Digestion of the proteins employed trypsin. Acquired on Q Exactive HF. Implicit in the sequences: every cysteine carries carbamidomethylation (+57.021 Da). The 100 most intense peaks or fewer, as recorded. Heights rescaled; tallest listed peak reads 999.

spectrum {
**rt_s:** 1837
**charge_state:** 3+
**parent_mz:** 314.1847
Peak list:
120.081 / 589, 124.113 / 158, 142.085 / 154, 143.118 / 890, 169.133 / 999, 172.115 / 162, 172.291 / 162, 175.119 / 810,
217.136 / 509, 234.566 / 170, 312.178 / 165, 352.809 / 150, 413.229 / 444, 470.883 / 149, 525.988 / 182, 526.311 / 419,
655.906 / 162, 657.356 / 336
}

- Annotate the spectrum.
  * 175.119 = y1
* 312.178 = y2
* 413.229 = y3
* 526.311 = y4
* 657.356 = y5
* 143.118 = a2

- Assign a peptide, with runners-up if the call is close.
  AVLMITHR
Confidence: high

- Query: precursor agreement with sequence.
  Calculated m/z: 314.1847; error: -0.1 ppm.

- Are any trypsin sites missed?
  None.

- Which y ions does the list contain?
  y1, y2, y3, y4 and y5.